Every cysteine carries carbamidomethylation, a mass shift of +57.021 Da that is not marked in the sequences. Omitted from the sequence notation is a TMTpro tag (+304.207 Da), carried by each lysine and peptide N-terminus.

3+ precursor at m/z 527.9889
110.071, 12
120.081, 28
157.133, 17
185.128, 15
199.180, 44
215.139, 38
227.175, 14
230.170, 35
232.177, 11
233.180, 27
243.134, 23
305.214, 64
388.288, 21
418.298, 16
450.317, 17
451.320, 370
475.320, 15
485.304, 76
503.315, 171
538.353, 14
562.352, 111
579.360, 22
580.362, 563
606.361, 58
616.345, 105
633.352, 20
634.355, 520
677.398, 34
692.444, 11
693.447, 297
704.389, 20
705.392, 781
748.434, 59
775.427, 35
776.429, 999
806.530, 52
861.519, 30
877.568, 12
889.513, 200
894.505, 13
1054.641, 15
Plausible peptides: {"PTMAALLEK": "high, 99%"}
Mods: only the fixed ones
Chemical formula: C59[13C]14H126N12[15N]4O19S
Calculated mass: 1580.9457 Da
Error: -0.5 ppm
Intensity explained: 94%
Cleavages seen: 7 of 8
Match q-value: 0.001
Residues whose order the peaks leave open: P1-T2
Ions assigned: {"int AL-CO": 157.13, "int AL": 185.13, "int LL-CO": 199.18, "int LE-CO": 215.14, "int LL": 227.18, "int LE": 243.13, "whole tag": 305.21, "y1": 451.32, "a2": 475.32, "b2-H2O": 485.30, "b2": 503.32, "y2-H2O": 562.35, "y2": 580.36, "a3": 606.36, "b3-H2O": 616.35, "b3": 634.36, "a4": 677.40, "y3": 693.45, "b4": 705.39, "a5": 748.43, "b5": 776.43, "y4": 806.53, "a6": 861.52, "y5": 877.57, "b6": 889.51}

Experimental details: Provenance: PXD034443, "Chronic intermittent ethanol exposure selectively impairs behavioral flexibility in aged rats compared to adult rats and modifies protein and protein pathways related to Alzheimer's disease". The sample was prepared from Rattus norvegicus. Protease for the digest: trypsin. Spectrometer: Q Exactive HF.